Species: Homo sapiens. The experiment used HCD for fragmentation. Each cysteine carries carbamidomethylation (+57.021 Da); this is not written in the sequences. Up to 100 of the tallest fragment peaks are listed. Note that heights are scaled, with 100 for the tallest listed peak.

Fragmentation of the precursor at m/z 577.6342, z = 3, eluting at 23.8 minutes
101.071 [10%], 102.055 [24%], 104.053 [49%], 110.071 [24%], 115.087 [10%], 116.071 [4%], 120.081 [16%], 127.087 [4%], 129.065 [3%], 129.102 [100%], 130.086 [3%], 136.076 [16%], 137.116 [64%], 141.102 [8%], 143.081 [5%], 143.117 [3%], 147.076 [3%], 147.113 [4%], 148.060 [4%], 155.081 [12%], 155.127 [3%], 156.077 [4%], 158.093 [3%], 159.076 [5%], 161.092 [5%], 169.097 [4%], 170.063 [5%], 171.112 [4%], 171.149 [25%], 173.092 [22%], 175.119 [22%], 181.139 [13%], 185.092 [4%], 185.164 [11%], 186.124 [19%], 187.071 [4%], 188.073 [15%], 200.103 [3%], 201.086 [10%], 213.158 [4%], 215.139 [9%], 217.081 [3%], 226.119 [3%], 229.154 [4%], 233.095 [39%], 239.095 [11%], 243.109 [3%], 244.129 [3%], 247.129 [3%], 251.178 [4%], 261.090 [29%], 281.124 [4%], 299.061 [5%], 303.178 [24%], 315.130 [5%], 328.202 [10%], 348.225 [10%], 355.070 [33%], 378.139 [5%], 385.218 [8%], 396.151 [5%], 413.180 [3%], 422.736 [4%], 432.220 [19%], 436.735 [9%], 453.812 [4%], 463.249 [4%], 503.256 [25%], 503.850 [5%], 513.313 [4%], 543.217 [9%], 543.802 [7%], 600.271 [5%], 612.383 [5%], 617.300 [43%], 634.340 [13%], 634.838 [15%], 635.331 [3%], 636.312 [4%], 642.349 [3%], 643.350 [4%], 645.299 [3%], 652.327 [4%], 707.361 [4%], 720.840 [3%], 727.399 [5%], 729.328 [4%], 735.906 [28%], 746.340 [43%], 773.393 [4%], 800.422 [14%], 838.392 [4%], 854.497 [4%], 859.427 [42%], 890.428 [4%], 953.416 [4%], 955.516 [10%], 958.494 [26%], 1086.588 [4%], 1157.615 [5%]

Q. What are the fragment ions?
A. 175.119 y1, 303.178 y3, 432.220 y4, 503.256 y5, 617.300 y6, 746.340 y7, 859.427 y8, 958.494 y9, 1086.588 y10, 543.802 y10^2, 1157.615 y11, 643.350 y12^2, 735.906 y14^2, 800.422 y15^2, 261.090 b2, 645.299 b6, 773.393 b7, 436.735 b8^2, 158.093 y1-NH3, 600.271 y6-NH3, 729.328 y7-NH3, 634.340 y12-H2O^2, 634.838 y12-NH3^2, 727.399 y14-NH3^2, 233.095 a2, 129.065 int(GA), 159.076 int(EG-CO), 173.092 int(AE-CO), 185.164 int(VL-CO), 186.124 int(GK), 187.071 int(EG), 200.103 int(QA), 201.086 int(AE), 213.158 int(VL), 315.130 int(ENA), 385.218 int(GKQA), 101.071 imm Q, 102.055 imm E, 104.053 imm M

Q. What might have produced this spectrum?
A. MEGKQAKVLENAEGAR [firm]

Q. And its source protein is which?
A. Stress-70 protein, mitochondrial (HSPA9, P38646), residues 70 to 85.

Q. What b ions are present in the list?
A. b2, b6, b7 and b8.